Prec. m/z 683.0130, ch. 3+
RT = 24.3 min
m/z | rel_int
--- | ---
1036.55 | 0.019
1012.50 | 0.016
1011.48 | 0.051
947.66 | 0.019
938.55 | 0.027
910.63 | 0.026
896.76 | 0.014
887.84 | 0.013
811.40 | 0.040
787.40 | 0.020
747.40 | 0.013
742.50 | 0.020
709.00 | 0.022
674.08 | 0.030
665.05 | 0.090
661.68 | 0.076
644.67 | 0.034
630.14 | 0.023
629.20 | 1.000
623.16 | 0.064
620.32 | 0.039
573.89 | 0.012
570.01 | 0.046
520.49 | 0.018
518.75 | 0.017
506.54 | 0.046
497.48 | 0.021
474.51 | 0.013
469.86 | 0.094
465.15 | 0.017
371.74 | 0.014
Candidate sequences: {"[+229.1629]-M[+15.9949]GFTEVTPVTGAS[+79.9663]LRR": "60%", "[+229.1629]-M[+15.9949]GFTEVTPVT[+79.9663]GASLRR": "25%"}
Too few site-determining ions to place the modification firmly.
From protein: Double-stranded RNA-specific adenosine deaminase (ADAR, P55265)
Location: 802-817
Species: Homo sapiens
Explained peaks under the best match:
- 469.86: y9-98^2
- 1011.48: b7
- 570.01: y11-98^2
- 811.40: b5
- 938.55: y9-98
- 910.63: b6
- 1036.55: y9
- 1012.50: b7 iso1

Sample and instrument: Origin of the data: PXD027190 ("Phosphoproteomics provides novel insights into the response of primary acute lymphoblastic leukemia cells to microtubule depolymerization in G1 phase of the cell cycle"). The specimen is from Homo sapiens. The peptides result from digestion with trypsin. The peptides were measured on Orbitrap Fusion Lumos. Fragment masses are of low resolution, good to about 0.5 m/z.